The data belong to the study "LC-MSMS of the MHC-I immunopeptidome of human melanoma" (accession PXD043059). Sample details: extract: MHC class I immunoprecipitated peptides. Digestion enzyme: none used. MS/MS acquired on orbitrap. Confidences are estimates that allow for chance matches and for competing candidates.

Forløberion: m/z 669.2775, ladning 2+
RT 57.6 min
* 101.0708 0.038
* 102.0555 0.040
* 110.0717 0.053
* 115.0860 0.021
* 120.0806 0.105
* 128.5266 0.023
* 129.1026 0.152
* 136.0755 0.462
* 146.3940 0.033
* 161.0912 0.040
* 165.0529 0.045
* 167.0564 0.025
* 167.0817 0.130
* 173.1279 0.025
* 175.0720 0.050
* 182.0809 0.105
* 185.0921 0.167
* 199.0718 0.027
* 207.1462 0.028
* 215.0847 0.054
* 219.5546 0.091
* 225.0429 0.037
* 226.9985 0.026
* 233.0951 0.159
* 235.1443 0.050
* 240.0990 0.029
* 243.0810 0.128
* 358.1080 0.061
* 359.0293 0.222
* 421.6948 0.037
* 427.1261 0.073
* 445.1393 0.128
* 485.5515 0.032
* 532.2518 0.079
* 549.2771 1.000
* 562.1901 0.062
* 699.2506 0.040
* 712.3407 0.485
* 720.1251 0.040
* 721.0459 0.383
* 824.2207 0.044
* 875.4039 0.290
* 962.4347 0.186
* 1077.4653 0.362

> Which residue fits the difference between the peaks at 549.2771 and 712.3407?
The two peaks differ by 163.0636; this matches tyrosine (Y), residue mass 163.0633.

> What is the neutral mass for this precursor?
Neutral mass = 2 × (m/z − 1.00728) = 1336.540 Da.

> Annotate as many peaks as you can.
* 182.0809 = y1+ +Y
* 549.2771 = y4+ +PNR
* 712.3407 = y5+ +Y
* 875.4039 = y6+ +Y
* 962.4347 = y7+ +S
* 1077.4653 = y8+ +D
* 532.2518 = y4-NH3+
* 243.0810 = b2-H2O+
* 358.1080 = b3-H2O+
* 445.1393 = b4-H2O+
* 102.0555 = a1+
* 233.0951 = a2+
* 136.0755 = immonium Y

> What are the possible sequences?
EMDSYYPNRY
ID confidence: confident

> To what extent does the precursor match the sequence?
Theory gives m/z 669.2770; the error is then +0.8 ppm.

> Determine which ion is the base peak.
What appears at m/z 549.2771 is y4+, namely the last 4 residues (PNRY), charge 1+.